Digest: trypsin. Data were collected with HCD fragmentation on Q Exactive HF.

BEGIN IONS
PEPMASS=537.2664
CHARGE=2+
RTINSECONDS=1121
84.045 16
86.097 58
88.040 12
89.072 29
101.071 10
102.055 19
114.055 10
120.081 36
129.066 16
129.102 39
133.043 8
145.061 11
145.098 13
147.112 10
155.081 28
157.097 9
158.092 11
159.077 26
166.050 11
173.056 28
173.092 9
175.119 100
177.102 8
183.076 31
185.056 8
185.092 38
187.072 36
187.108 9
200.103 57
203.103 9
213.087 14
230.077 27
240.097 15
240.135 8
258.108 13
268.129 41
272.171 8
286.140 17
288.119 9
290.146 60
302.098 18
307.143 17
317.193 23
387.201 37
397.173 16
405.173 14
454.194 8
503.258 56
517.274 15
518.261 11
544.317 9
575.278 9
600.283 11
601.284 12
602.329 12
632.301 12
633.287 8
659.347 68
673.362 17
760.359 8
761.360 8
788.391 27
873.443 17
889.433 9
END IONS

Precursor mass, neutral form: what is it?
Computed: 1072.518 Da. Method: (m/z − 1.00728) × 2.

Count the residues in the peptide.
Residues: 11.

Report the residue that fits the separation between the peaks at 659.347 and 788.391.
The gap amounts to 129.044; the matching residue is glutamate (E) at residue mass 129.043.

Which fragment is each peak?
- y1 +R, 175.119
- y3 +AA, 317.193
- y5 +GE, 503.258
- y6 +V, 602.329
- y7 +G, 659.347
- y8 +E, 788.391
- y9 +T, 889.433
- b1 +[+42.0106]-A, 114.055
- b2 +A, 185.092
- b3 +T, 286.140
- y1-NH3, 158.092
- b3-H2O, 268.129
- b4-H2O, 397.173
- b5-H2O, 454.194
- a2, 157.097
- internal GEA-H2O, 240.097
- internal GEA, 258.108
- internal TEG, 288.119
- imm E-H2O, 84.045
- imm E, 102.055

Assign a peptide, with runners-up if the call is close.
1. [+42.0106]-AATEGVGEAAR (very high)
Probably co-isolated: AQLQDLNDR (2+, m/z 536.77): b2 200.103, y2 290.146, y4 517.274, y5 632.301, y6 760.359, y7 873.443